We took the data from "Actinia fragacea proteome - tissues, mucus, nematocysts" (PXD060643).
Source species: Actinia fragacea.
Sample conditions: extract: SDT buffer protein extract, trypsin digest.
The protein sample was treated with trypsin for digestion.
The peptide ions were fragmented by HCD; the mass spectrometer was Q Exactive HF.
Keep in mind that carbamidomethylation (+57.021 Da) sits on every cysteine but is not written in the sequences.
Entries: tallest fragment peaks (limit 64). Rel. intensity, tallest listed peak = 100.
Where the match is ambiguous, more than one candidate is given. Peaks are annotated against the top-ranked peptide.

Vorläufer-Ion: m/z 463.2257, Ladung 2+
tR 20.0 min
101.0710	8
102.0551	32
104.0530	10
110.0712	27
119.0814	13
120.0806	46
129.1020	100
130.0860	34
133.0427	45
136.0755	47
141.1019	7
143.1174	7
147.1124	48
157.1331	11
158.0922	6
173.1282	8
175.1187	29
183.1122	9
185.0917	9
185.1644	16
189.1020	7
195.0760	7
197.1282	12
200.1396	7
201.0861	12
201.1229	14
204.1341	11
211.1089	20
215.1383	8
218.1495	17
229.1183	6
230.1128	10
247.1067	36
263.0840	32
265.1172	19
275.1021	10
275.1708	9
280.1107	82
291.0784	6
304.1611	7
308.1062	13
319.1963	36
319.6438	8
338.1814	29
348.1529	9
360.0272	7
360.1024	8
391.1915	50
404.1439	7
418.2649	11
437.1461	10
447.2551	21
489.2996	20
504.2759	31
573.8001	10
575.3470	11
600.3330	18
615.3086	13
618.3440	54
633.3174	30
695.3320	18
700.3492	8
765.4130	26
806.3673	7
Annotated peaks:
mz,ion
147.1124,y1+
218.1495,y2+
319.1963,y3+
418.2649,y4+
489.2996,y5+
618.3440,y6+
765.4130,y7+
308.1062,b2+
437.1461,b3+
129.1020,y1-H2O+
130.0860,y1-NH3+
200.1396,y2-H2O+
201.1229,y2-NH3+
600.3330,y6-H2O+
133.0427,a1+
280.1107,a2+
348.1529,FEA internal
102.0551,immonium E
120.0806,immonium F
What it could be:
- CFEAVTAK (99%)
Mods: only the fixed ones; Elemental formula: C40H64N10O13S; Calculated mass: 924.4375 Da; Error: -0.7 ppm; Share of listed intensity explained: 48%; Bonds covered: 7 of 7; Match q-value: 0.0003; Protein: Uncharacterized protein LOC116302554 (LOC116302554, A0A6P8IME2); Location: 591-598; Order not shown by the fragments: none